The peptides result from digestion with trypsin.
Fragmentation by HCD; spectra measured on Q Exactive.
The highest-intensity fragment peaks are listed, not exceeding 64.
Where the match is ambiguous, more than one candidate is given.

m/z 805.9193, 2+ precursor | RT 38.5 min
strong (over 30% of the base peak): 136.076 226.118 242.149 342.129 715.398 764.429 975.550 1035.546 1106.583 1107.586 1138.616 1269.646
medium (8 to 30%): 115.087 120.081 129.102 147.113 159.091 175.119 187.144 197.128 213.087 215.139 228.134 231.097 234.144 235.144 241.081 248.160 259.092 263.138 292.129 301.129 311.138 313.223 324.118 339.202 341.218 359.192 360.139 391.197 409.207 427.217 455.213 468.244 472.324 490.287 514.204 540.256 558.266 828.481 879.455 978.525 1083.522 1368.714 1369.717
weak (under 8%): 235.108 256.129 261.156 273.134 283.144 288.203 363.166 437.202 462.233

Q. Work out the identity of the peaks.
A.
- 147.11: y_1 +K
- 248.16: y_2 +T
- 490.29: y_4 +IE
- 715.40: y_6 +PQ
- 828.48: y_7 +L
- 975.55: y_8 +F
- 1138.62: y_9 +Y
- 259.09: b_2 +EE
- 360.14: b_3 +T
- 129.10: y_1-H2O
- 359.19: y_3-H2O
- 241.08: b_2-H2O
- 342.13: b_3-H2O
- 455.21: b_4-H2O
- 231.10: a_2
- 339.20: internal LPQ
- 468.24: internal PQIE
- 120.08: imm(F)
- 136.08: imm(Y)

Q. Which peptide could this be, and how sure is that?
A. EETLYFLPQIETK
How sure: 99%
Likely co-fragmented peptide: GAIVYAGVDYEAILR (2+, m/z 805.43): y_1 175.12, b_3 242.15, y_2 288.20, b_4 341.22, y_4 472.32, y_6 764.43, y_7 879.46, y_8 978.53, y_9 1035.55, y_10 1106.58, y_11 1269.65, y_12 1368.71